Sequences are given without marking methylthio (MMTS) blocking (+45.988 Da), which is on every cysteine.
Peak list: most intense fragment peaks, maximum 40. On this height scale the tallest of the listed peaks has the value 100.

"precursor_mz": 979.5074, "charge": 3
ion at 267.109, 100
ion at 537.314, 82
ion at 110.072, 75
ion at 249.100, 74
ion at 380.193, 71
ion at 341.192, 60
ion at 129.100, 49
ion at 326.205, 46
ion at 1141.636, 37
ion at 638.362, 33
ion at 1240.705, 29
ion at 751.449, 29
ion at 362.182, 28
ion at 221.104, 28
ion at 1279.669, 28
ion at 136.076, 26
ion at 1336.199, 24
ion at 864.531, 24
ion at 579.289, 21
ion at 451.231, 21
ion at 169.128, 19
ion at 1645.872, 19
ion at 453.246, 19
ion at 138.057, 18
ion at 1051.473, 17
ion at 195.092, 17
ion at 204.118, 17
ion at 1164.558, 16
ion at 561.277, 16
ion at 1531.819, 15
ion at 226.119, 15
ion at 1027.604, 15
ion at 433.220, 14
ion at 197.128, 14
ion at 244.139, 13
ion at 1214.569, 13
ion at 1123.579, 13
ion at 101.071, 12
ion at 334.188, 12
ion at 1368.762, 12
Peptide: EHLAQIDNELKNYQVNYILTPVHGK (high, 90%)
Chemical formula: C132H206N36O40
Precursor mass error: -6.4 ppm
Observed mass: 2935.500 Da
Residues the ladder does not order: E1-H2, I6-K11, N16-Y17, P21-V22, H23-K25
Peak labels:
101.07: imm(Q)
110.07: imm(H)
136.08: imm(Y)
197.13: int PV
226.12: b(4)(2+)
249.10: b(2)-H2O
267.11: b(2)
334.19: int PVH
341.19: y(3)
362.18: b(3)-H2O
380.19: b(3)
433.22: b(4)-H2O
451.23: b(4)
537.31: y(5)
561.28: b(5)-H2O
579.29: b(5)
638.36: y(6)
751.45: y(7)
864.53: y(8)
1141.64: y(10)
1240.71: y(11)
1368.76: y(12)
1531.82: y(13)
1645.87: y(14)

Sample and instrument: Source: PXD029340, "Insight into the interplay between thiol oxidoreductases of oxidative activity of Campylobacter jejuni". Sample from Campylobacter jejuni subsp. jejuni 81116. The sample: strain: 81116; genome: CP000814; material: cells; extract: periplasmic proteins (osmotic shock, TCA precipitation); medium: BHI with 5% fetal bovine serum; time: 16-18 h; setting: microaerobic, 37 °C. Digest: trypsin. MS used: Q Exactive.